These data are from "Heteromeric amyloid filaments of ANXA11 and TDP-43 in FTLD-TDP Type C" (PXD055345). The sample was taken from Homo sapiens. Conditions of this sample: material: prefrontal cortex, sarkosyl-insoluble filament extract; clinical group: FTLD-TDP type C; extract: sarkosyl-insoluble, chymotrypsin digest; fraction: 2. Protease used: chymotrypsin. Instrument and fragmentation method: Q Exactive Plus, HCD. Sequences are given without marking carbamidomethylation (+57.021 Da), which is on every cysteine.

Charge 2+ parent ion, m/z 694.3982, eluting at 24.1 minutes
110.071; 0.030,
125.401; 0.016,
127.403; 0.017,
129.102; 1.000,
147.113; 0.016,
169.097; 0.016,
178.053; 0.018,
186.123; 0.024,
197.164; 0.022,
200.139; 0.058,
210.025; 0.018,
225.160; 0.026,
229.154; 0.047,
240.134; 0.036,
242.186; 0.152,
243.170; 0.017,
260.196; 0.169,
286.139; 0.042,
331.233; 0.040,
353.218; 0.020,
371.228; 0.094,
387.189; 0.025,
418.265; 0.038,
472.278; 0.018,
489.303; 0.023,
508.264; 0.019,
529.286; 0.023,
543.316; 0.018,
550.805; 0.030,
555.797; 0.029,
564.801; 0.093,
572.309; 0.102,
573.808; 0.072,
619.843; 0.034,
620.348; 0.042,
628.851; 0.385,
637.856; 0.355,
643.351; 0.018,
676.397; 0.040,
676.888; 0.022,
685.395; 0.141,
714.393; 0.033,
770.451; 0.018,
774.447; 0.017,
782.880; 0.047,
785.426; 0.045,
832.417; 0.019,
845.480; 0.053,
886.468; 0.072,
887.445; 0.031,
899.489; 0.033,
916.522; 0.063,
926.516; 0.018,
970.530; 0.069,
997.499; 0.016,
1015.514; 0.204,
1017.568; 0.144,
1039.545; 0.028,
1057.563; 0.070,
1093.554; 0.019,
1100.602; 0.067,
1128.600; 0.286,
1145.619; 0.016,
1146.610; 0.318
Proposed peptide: LKETAAREASAKL
ID confidence: 99%
Monoisotopic mass: 1386.7831 Da; Intensity explained: 59%; Bond coverage: 12 of 12; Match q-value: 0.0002; From protein: F-box only protein 41 (FBXO41, Q8TF61); Location: 311-323; Observed mass: 1386.782 Da; Order not fixed by the main ion series: none
Labelled peaks:
  200.14 int AK
  225.16 b2-NH3
  242.19 b2
  243.17 y2-NH3
  260.20 y2
  331.23 y3
  353.22 b3-H2O
  371.23 b3
  418.27 y4
  472.28 b4
  489.30 y5
  529.29 b10²⁺
  543.32 b5
  555.80 b11-H2O²⁺
  564.80 b11²⁺
  573.81 y11²⁺
  619.84 b12-H2O²⁺
  620.35 b12-H2O²⁺ M+1
  628.85 b12²⁺
  637.86 y12²⁺
  685.40 p-H2O²⁺
  770.45 b7
  774.45 y7
  845.48 y8
  899.49 b8
  916.52 y9
  970.53 b9
  1017.57 y10
  1039.55 b10-H2O
  1057.56 b10
  1100.60 a11
  1128.60 b11
  1146.61 y11